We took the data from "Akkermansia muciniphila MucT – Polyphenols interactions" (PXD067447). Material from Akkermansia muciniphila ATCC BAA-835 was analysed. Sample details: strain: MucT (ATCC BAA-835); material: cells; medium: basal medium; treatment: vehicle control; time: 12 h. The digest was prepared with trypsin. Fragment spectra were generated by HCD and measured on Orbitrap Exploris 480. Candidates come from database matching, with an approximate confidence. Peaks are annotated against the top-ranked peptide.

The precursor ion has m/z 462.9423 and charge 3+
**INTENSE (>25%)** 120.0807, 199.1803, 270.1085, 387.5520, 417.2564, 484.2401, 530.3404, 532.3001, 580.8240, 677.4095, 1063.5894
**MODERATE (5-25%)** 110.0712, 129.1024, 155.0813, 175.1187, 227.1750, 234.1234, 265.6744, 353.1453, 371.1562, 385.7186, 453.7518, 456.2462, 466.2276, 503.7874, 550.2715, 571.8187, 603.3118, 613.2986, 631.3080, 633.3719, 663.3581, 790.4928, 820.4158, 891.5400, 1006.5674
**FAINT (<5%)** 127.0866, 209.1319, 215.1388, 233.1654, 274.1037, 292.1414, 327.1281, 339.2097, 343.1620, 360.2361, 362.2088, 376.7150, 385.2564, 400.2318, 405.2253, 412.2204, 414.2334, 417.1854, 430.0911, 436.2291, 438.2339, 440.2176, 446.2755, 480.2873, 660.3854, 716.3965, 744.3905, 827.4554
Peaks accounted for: 175.1187 = y1, 360.2361 = y3, 417.2564 = y4, 209.1319 = y4^2, 530.3404 = y5, 265.6744 = y5^2, 677.4095 = y6, 339.2097 = y6^2, 790.4928 = y7, 891.5400 = y8, 446.2755 = y8^2, 1006.5674 = y9, 503.7874 = y9^2, 1063.5894 = y10, 532.3001 = y10^2, 580.8240 = y11^2, 387.5520 = y11^3, 227.1750 = b2, 400.2318 = y4-NH3, 660.3854 = y6-NH3, 571.8187 = y11-H2O^2, 199.1803 = a2, 127.0866 = int(PG-CO), 155.0813 = int(PG), 215.1388 = int(TL), 270.1085 = int(PGD), 274.1037 = int(GDT), 362.2088 = int(TLF), 371.1562 = int(PGDT), 484.2401 = int(PGDTL), 631.3080 = int(PGDTLF), 120.0807 = imm. F
Best match: IIPGDTLFLGGKR, probability 99%
PTMs: none
Chemical formula: C64H107N17O17
Monoisotopic mass: 1385.8031 Da
Mass error: +1.4 ppm
Intensity explained: 80%
Backbone bonds with an ion: 10 of 12
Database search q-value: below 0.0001
From protein: CHASE2 domain-containing protein (Amuc_1698, B2UM72)
Protein positions: 255-267
Protein's organism: Akkermansia muciniphila
Neutral mass: 1385.805 Da
Residues whose order the peaks leave open: G11-K12